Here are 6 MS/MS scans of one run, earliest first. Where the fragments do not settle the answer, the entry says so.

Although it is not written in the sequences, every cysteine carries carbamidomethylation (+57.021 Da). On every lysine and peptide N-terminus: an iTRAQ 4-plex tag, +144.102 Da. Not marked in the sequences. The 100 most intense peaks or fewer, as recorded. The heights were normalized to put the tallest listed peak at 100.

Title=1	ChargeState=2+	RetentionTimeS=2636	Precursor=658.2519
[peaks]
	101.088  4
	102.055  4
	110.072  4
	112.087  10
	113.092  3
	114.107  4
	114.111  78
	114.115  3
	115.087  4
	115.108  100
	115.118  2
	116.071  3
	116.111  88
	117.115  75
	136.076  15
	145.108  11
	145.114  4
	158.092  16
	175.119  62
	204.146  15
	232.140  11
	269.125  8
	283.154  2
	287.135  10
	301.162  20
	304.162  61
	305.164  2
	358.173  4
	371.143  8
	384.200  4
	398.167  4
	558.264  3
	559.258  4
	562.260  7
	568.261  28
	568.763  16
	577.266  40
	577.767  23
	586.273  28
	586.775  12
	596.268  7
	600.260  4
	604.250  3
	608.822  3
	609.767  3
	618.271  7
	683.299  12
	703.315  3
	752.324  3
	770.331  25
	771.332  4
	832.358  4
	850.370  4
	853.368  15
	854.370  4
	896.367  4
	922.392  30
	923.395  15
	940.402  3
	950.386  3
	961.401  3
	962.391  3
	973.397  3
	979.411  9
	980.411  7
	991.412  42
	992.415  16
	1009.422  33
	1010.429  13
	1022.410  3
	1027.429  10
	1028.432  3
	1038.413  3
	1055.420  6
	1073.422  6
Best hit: SS(ph)M(ox)SSYEER (prob. 95%)
Mods: phosphorylation on S2 and oxidation on M3
Mass error: -2.2 ppm
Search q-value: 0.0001
Annotated peaks:
  102.055 Imm-E
  112.087 Imm-R-NH3
  113.092 Imm-R-NH3 13C
  114.107 reporter ion
  114.111 reporter ion
  114.115 reporter ion
  115.108 reporter ion
  115.118 reporter ion
  116.111 reporter ion
  117.115 reporter ion
  136.076 Imm-Y
  145.108 whole tag
  158.092 y1-NH3
  175.119 y1
  204.146 a1
  232.140 b1
  287.135 y2-NH3
  301.162 b2-H3PO4
  304.162 y2
  305.164 y2 13C
  371.143 a2
  596.268 y4
  683.299 y5
  752.324 y6-H2O
  770.331 y6
  771.332 y6 13C
  853.368 y7-CH4SO
  854.370 y7-CH4SO 13C

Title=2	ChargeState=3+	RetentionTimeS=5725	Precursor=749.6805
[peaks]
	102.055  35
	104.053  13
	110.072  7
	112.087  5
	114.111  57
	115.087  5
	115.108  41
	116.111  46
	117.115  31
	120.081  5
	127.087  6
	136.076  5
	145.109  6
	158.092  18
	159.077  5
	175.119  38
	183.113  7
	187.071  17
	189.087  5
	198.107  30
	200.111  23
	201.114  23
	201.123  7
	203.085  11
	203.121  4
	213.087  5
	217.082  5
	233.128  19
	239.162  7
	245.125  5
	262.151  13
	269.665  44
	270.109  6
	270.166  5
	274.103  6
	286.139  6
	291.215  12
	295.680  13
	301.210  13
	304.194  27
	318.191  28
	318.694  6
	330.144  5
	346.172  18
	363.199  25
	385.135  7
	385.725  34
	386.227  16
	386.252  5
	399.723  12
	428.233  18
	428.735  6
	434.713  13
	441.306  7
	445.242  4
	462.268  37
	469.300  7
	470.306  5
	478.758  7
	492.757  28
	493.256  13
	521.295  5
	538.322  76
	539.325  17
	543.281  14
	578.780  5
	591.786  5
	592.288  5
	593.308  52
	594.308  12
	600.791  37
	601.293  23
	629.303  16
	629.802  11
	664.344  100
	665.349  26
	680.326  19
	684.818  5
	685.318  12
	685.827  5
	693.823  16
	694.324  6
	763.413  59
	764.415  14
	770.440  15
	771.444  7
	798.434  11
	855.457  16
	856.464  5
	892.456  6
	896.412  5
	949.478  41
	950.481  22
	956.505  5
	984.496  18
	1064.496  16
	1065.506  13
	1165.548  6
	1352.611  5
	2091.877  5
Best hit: RPAS(ph)PYGETDGEVAMVTSR (prob. 99%)
Mods: phosphorylation on S4
Mass error: +1.6 ppm
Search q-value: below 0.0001
Annotated peaks:
  102.055 Imm-E
  104.053 Imm-M
  112.087 Imm-R-NH3
  114.111 reporter ion
  115.108 reporter ion
  116.111 reporter ion
  117.115 reporter ion
  136.076 Imm-Y
  145.109 whole tag
  158.092 y1-NH3
  159.077 GE-CO internal
  175.119 y1
  183.113 VT-H2O internal
  187.071 GE internal
  189.087 TS internal
  201.123 VT internal
  203.085 AM internal
  217.082 TD internal
  245.125 y2-NH3
  262.151 y2
  269.665 b4-H3PO4++
  270.166 b4-H3PO4++ 13C
  274.103 TDG internal
  286.139 GEV internal
  301.210 b1
  318.191 b5-H3PO4++
  318.694 b5-H3PO4++ 13C
  346.172 y3-NH3
  363.199 y3
  399.723 b6-H3PO4++
  428.233 b7-H3PO4++
  428.735 b7-H3PO4++ 13C
  441.306 a3
  445.242 y4-NH3
  462.268 y4
  469.300 b3
  492.757 b8-H3PO4++
  493.256 b8-H3PO4++ 13C
  538.322 b4-H3PO4
  539.325 b4-H3PO4 13C
  543.281 b9-H3PO4++
  593.308 y5
  594.308 y5 13C
  600.791 b10-H3PO4++
  601.293 b10-H3PO4++ 13C
  629.303 b11-H3PO4++
  629.802 b11-H3PO4++ 13C
  664.344 y6
  665.349 y6 13C
  693.823 b12-H3PO4++
  694.324 b12-H3PO4++ 13C
  763.413 y7
  764.415 y7 13C
  798.434 b6-H3PO4
  855.457 b7-H3PO4
  856.464 b7-H3PO4 13C
  892.456 y8
  896.412 b6
  949.478 y9
  950.481 y9 13C
  984.496 b8-H3PO4
  1064.496 y10
  1065.506 y10 13C
  1165.548 y11

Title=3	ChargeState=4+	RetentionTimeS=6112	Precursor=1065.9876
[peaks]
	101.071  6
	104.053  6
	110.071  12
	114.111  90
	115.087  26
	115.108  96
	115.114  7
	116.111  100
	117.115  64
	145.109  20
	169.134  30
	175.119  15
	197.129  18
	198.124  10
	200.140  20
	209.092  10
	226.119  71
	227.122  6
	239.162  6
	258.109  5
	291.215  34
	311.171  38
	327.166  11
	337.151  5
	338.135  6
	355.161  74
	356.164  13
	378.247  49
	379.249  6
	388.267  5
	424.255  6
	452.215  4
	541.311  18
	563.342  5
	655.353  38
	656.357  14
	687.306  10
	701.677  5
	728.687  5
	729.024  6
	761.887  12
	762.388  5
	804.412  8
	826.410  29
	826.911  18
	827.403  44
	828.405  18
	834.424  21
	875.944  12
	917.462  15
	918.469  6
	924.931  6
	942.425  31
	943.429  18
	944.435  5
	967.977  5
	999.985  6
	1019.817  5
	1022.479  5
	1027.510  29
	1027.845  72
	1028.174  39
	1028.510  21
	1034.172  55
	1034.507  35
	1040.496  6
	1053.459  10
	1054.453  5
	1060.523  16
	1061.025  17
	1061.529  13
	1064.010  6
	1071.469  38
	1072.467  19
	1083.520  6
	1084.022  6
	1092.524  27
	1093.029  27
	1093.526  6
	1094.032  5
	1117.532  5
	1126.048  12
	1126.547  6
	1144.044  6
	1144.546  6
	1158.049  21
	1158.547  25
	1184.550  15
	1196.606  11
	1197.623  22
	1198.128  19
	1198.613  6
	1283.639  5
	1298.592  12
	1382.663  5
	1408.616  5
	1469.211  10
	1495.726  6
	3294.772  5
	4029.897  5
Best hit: RYVSS(ph)DGTEKEEVTM(ox)QGMPQEPVNIEDGDNYSK (prob. 40%) or RYVS(ph)SDGTEKEEVTM(ox)QGMPQEPVNIEDGDNYSK (prob. 40%) or RYVSSDGT(ph)EKEEVTM(ox)QGMPQEPVNIEDGDNYSK (prob. 15%)
These differ only in where the modification sits.
Annotated peaks (first sequence):
  101.071 Imm-Q
  104.053 Imm-M
  114.111 reporter ion
  115.108 reporter ion
  115.114 reporter ion
  116.111 reporter ion
  117.115 reporter ion
  145.109 whole tag
  291.215 y1
  311.171 PVN internal
  337.151 PQE-H2O internal
  355.161 PQE internal
  356.164 PQE internal 13C
  378.247 y2
  379.249 y2 13C
  424.255 PVNI internal
  452.215 PQEP internal
  541.311 y3
  563.342 b3
  655.353 y4
  656.357 y4 13C
  761.887 b11-H3PO4++
  762.388 b11-H3PO4++ 13C
  826.410 b12-H3PO4++
  826.911 b12-H3PO4++ 13C
  827.403 y6
  828.405 y6 13C
  834.424 b6-H3PO4
  875.944 b13-H3PO4++
  924.931 b13++
  942.425 y7
  943.429 y7 13C
  944.435 y7 13C2
  999.985 b15-H3PO4++
  1053.459 y8-H2O
  1064.010 b16-H3PO4++
  1071.469 y8
  1072.467 y8 13C
  1092.524 b17-H3PO4++
  1093.029 b17-H3PO4++ 13C
  1093.526 b17-H3PO4++ 13C2
  1094.032 b17-H3PO4++ 13C3
  1158.049 b18-H3PO4++
  1158.547 b18-H3PO4++ 13C
  1184.550 y9
  1298.592 y10

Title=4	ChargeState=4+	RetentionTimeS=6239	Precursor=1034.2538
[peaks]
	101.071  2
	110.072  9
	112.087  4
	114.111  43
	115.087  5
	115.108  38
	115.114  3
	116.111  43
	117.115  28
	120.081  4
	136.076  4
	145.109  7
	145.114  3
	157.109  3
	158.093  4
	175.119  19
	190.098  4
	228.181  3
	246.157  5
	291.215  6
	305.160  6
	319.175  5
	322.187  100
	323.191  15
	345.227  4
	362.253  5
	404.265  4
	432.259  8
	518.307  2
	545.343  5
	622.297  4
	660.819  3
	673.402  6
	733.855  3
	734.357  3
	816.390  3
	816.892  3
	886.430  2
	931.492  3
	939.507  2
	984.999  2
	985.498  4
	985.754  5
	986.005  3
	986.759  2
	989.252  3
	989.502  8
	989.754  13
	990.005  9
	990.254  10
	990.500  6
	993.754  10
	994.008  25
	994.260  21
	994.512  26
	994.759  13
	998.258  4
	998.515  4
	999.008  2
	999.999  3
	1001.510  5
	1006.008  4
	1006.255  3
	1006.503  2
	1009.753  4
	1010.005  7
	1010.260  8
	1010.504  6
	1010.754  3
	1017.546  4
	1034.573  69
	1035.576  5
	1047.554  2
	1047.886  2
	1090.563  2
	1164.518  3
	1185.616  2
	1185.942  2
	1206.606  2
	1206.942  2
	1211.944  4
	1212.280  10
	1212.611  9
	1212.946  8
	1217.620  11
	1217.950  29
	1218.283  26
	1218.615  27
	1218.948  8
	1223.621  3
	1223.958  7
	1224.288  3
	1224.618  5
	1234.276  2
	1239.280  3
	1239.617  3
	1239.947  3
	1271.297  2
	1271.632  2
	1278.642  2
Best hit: SSILQHERPVSIYQSSIDRSLERPSSSAS(ph)M(ox)AGDFR (prob. 20%) or SSILQHERPVSIYQSSIDRSLERPSSS(ph)ASM(ox)AGDFR (prob. 20%) or SSILQHERPVSIYQSSIDRSLERPSS(ph)SASM(ox)AGDFR (prob. 15%) or SSILQHERPVSIYQSSIDRSLERPS(ph)SSASM(ox)AGDFR (prob. 15%) or another sequence or form (prob. 30%)
These differ only in where the modification sits.
Annotated peaks (first sequence):
  101.071 Imm-Q
  110.072 Imm-H
  112.087 Imm-R-NH3
  114.111 reporter ion
  115.108 reporter ion
  115.114 reporter ion
  116.111 reporter ion
  117.115 reporter ion
  120.081 Imm-F
  136.076 Imm-Y
  145.109 whole tag
  157.109 y1-H2O
  158.093 y1-NH3
  175.119 y1
  305.160 y2-NH3
  319.175 b2
  322.187 y2
  323.191 y2 13C
  404.265 a3
  432.259 b3
  545.343 b4
  673.402 b5
  939.507 b7
  1009.753 prec-H3PO4++++
  1010.005 prec-H3PO4++++ 13C
  1010.260 prec-H3PO4++++ 13C2
  1010.504 prec-H3PO4++++ 13C3

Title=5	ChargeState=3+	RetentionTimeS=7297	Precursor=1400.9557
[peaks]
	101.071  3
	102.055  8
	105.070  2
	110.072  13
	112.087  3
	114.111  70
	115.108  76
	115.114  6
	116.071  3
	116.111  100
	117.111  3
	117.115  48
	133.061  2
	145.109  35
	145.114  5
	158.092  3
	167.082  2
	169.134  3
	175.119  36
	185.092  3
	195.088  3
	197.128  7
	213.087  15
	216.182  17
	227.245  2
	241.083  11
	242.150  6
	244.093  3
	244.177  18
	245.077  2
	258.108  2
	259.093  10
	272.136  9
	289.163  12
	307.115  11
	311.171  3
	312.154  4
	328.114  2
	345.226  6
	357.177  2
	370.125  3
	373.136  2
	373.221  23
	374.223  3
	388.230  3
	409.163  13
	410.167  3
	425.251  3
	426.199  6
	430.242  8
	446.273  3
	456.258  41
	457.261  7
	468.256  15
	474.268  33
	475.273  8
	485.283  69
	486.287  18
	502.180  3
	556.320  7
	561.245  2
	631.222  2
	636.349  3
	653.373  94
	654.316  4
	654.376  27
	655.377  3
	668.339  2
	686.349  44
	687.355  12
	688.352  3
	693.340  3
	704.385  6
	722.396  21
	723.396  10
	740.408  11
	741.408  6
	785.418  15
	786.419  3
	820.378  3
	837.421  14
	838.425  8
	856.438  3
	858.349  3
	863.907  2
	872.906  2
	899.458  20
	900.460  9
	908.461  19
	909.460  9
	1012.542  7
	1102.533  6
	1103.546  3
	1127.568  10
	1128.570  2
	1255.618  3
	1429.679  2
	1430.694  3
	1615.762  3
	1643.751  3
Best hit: VETPDVNLDQEEEIQMETDEGQGGVNGHADS(ph)PAPVNR (prob. 99%)
Mods: phosphorylation on S31
Mass error: +2.5 ppm
Annotated peaks:
  101.071 Imm-Q
  102.055 Imm-E
  110.072 Imm-H
  112.087 Imm-R-NH3
  114.111 reporter ion
  115.108 reporter ion
  115.114 reporter ion
  116.111 reporter ion
  117.111 reporter ion
  117.115 reporter ion
  145.109 whole tag
  158.092 y1-NH3
  169.134 PV-CO internal
  175.119 y1
  185.092 PD-CO internal
  195.088 GH internal
  197.128 PV internal
  213.087 PD internal
  216.182 a1
  241.083 EE-H2O internal
  242.150 IQ internal
  244.093 DQ internal
  244.177 b1
  245.077 DE internal
  258.108 QE internal
  259.093 EE internal
  272.136 y2-NH3
  289.163 y2
  311.171 PVN internal
  312.154 PDV internal
  345.226 a2
  357.177 LDQ internal
  373.136 DQE internal
  373.221 b2
  374.223 b2 13C
  388.230 y3
  426.199 PDVN internal
  446.273 a3
  456.258 b3-H2O
  457.261 b3-H2O 13C
  468.256 y4-NH3
  474.268 b3
  475.273 b3 13C
  485.283 y4
  486.287 y4 13C
  502.180 DQEE internal
  556.320 y5
  636.349 y6-NH3
  653.373 y6
  654.376 y6 13C
  655.377 y6 13C2
  668.339 b5-H2O
  686.349 b5
  687.355 b5 13C
  688.352 b5 13C2
  722.396 y7-H3PO4
  723.396 y7-H3PO4 13C
  785.418 b6
  786.419 b6 13C
  820.378 y7
  837.421 y8-H3PO4
  838.425 y8-H3PO4 13C
  899.458 b7
  900.460 b7 13C
  908.461 y9-H3PO4
  909.460 y9-H3PO4 13C
  1012.542 b8
  1102.533 y11-H3PO4
  1127.568 b9
  1128.570 b9 13C
  1255.618 b10
  1429.679 y15-H3PO4
  1430.694 y15-H3PO4 13C

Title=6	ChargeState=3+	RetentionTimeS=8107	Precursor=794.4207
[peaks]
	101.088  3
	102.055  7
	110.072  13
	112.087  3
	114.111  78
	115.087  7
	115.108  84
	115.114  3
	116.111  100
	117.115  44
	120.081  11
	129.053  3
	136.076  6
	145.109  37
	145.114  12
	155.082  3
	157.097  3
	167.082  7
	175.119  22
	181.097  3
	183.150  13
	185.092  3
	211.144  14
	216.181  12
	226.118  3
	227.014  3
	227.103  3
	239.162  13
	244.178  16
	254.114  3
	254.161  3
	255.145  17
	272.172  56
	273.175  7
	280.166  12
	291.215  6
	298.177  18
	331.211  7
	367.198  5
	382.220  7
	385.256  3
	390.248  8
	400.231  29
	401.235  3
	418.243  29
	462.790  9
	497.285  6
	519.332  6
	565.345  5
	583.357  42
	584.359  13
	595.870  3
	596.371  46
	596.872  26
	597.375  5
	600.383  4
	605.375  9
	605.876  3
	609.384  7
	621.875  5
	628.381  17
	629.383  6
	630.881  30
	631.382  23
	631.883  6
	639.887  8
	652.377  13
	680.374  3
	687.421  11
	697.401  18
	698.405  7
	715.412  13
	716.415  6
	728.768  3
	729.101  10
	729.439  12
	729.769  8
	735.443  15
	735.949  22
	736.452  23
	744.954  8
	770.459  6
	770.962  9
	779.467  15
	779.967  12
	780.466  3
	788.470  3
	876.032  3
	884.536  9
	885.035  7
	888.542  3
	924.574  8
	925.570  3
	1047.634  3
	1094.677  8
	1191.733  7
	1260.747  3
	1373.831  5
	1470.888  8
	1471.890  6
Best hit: VSSPLS(ph)PLSPGIKS(ph)PTIPR (prob. 95%)
Mods: phosphorylation on S6 and phosphorylation on S14
Mass error: -0.4 ppm
Annotated peaks:
  112.087 Imm-R-NH3
  114.111 reporter ion
  115.108 reporter ion
  115.114 reporter ion
  116.111 reporter ion
  117.115 reporter ion
  145.109 whole tag
  155.082 PG internal
  157.097 SP-CO internal
  167.082 SP-H2O internal
  175.119 y1
  183.150 PL-CO internal
  185.092 SP internal
  211.144 PL internal
  216.181 a1
  244.178 b1
  254.161 y2-H2O
  255.145 y2-NH3
  272.172 y2
  273.175 y2 13C
  280.166 SPL-H2O internal
  298.177 SPL internal
  331.211 b2
  385.256 y3
  390.248 a3
  400.231 b3-H2O
  401.235 b3-H2O 13C
  418.243 b3
  462.790 y7-H3PO4++
  497.285 b4-H2O
  519.332 y8-H3PO4++
  565.345 y5-H2O
  583.357 y5
  584.359 y5 13C
  596.371 y10-H3PO4++
  596.872 y10-H3PO4++ 13C
  597.375 y10-H3PO4++ 13C2
  600.383 a5
  628.381 b5
  629.383 b5 13C
  639.887 y11-H3PO4++
  652.377 y6-H3PO4
  697.401 b6-H3PO4
  698.405 b6-H3PO4 13C
  744.954 y13-H3PO4++
  924.574 y7-H3PO4
  925.570 y7-H3PO4 13C
  1094.677 y9-H3PO4
  1191.733 y10-H3PO4

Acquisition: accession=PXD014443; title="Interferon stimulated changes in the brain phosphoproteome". Derived from Mus musculus. Sample conditions: material: primary astrocytes; extract: singly phosphorylated peptides; fraction: 2. The proteins were cleaved with trypsin. Instrument of acquisition: Q Exactive.